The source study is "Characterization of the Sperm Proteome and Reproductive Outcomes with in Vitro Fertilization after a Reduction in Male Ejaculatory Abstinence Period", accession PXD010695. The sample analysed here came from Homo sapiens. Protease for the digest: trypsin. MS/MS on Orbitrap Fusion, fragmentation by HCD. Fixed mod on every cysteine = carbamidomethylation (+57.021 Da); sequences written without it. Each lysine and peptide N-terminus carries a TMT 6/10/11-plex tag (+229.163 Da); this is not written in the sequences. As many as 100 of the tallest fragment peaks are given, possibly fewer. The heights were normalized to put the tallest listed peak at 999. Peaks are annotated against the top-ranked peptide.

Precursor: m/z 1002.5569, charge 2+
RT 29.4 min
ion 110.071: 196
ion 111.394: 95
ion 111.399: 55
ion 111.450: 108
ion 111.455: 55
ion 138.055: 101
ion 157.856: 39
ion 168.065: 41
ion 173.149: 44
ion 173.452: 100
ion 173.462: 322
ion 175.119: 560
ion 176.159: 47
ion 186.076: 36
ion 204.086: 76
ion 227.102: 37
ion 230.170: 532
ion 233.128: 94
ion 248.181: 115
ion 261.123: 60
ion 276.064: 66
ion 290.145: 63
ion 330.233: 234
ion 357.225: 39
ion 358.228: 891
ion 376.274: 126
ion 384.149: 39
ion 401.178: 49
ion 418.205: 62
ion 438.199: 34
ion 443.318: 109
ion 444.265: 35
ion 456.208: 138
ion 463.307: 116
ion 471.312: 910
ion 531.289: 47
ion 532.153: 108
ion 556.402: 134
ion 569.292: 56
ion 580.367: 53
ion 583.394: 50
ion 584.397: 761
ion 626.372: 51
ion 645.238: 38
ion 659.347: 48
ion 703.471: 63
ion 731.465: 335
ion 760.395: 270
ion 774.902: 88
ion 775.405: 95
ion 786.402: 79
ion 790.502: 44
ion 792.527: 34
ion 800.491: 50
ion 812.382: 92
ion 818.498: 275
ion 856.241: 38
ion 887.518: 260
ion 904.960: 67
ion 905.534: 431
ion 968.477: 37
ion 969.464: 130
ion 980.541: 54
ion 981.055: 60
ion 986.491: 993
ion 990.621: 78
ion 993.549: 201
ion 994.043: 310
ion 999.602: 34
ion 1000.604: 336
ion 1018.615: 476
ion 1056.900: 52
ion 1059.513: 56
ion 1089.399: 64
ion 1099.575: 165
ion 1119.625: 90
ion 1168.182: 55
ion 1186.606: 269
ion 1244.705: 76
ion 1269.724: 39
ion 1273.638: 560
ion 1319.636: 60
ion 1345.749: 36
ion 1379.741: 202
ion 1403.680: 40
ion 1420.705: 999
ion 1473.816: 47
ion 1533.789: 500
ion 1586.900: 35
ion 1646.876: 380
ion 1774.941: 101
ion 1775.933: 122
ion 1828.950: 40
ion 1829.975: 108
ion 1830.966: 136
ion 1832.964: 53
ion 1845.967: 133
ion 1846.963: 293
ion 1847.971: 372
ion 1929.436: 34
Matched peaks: 175.119 is y1; 227.102 is int. PE; 230.170 is tag ion; 290.145 is y2; 330.233 is a1; 358.228 is b1; 401.178 is y3-NH3; 418.205 is y3; 443.318 is a2; 456.208 is int. PETQ; 471.312 is b2; 531.289 is y4; 556.402 is a3; 569.292 is int. PETQI; 584.397 is b3; 659.347 is y5; 703.471 is a4; 731.465 is b4; 760.395 is y6; 790.502 is a5; 800.491 is b5-H2O; 818.498 is b5; 887.518 is b6-H2O; 905.534 is b6; 968.477 is y8-H2O; 969.464 is y8-NH3; 986.491 is y8; 990.621 is a7; 993.549 is prec-H2O++; 994.043 is prec-NH3++; 1000.604 is b7-H2O; 1018.615 is b7; 1099.575 is y9; 1186.606 is y10; 1244.705 is b9; 1273.638 is y11; 1345.749 is b10; 1403.680 is y12-NH3; 1420.705 is y12; 1473.816 is b11; 1533.789 is y13; 1586.900 is b12; 1646.876 is y14; 1829.975 is b14; 1830.966 is b14 M+1
Putative peptide: QLIFSSIPETQIQDR, firm, 99%
Formula: C86[13C]4H147N22[15N]O28 | Calculated mass: 2003.0890 Da | Error: +5.1 ppm | Cleavages seen: 13 of 14 | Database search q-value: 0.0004 | Taxon: Homo sapiens | Precursor neutral mass: 2003.099 Da | Order not fixed by the main ion series: P8-E9